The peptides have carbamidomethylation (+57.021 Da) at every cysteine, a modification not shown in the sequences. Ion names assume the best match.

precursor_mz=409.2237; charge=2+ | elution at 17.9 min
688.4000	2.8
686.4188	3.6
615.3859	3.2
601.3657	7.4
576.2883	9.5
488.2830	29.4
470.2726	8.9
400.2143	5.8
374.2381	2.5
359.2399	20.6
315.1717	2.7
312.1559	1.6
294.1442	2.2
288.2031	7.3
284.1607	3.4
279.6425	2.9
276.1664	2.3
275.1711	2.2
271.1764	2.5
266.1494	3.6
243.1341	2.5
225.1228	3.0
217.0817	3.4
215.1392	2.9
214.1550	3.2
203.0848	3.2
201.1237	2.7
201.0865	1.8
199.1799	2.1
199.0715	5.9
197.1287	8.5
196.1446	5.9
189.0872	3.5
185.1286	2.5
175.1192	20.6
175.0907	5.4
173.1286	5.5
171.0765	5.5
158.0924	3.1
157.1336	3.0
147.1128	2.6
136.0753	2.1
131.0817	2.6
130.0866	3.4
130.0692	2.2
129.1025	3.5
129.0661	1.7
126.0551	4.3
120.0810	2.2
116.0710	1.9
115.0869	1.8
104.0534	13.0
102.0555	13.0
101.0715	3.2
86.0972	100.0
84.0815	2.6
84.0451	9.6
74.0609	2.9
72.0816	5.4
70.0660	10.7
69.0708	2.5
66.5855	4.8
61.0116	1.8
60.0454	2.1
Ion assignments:
- 175.1192: y1 +R
- 288.2031: y2 +L
- 359.2399: y3 +A
- 488.2830: y4 +E
- 601.3657: y5 +I
- 688.4000: y6 +S
- 217.0817: b2 +ES
- 158.0924: y1-NH3
- 271.1764: y2-NH3
- 470.2726: y4-H2O
- 199.0715: b2-H2O
- 312.1559: b3-H2O
- 102.0555: a1
- 189.0872: a2
- 157.1336: internal AL-CO
- 173.1286: internal SI-CO
- 185.1286: internal AL
- 201.0865: internal EA
- 201.1237: internal SI
- 215.1392: internal IE-CO
- 225.1228: internal IE-H2O
- 243.1341: internal IE
- 60.0454: immonium S
- 84.0451: immonium E-H2O
- 86.0972: immonium L/I
Top candidate: ESIEALR (possible); else ESLEAIR (possible)
Mass alone cannot separate the I and L versions.

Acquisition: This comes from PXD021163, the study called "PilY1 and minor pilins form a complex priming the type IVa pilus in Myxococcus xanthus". Species sampled: Myxococcus xanthus DK 1622. Sample conditions: strain: DK1622 derivative. The proteins were cleaved with trypsin. Spectra were acquired on Q Exactive.